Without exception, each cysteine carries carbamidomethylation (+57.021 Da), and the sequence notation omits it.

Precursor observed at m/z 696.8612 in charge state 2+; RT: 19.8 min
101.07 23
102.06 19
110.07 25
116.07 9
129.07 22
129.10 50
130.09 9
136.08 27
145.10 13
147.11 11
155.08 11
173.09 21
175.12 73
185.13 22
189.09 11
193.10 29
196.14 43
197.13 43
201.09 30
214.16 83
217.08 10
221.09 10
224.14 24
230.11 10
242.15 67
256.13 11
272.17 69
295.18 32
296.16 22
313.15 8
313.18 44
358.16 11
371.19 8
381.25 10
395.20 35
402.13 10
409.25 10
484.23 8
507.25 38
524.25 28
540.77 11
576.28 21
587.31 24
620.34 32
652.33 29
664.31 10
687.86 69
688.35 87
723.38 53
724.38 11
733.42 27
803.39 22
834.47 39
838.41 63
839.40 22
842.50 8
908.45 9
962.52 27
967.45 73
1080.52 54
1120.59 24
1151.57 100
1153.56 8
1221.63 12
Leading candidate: QLALEDAKEGYR
How sure: very strong, 99%
Chemical formula: C60H97N17O21
Theoretical neutral mass: 1391.7045 Da
Share of listed intensity explained: 60%
Backbone bonds with an ion: 9 of 11
Protein: La-related protein 1 (LARP1, Q6PKG0)
Location: 937-948
Species: Homo sapiens
Measured neutral mass: 1391.708 Da
Order not shown by the fragments: Q1-L2, G10-Y11
Peak identities: 101.07 a1 | 102.06 immonium E | 136.08 immonium Y | 175.12 y1 | 185.13 int LA | 193.10 int GY-CO | 214.16 a2 | 221.09 int GY | 224.14 b2-H2O | 242.15 b2 | 295.18 b3-H2O | 296.16 b3-NH3 | 313.18 b3 | 358.16 int LED | 395.20 y3 | 409.25 b4-NH3 | 484.23 y8++ | 524.25 y4 | 540.77 y9++ | 576.28 y10++ | 652.33 y5 | 687.86 p-H2O++ | 688.35 p-NH3++ | 723.38 y6 | 838.41 y7 | 967.45 y8 | 1080.52 y9 | 1151.57 y10

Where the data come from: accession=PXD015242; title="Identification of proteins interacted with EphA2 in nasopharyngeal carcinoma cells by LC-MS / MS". The sample under study is from Homo sapiens. The sample: strain: 5-8F nasopharyngeal carcinoma cell line; material: cell lysate; health: nasopharyngeal carcinoma; extract: anti-EphA2 co-immunoprecipitate, SDS-PAGE in-gel tryptic digest. The peptides come from proteins digested with trypsin. Instrument used: Q Exactive. Fragmentation used: HCD.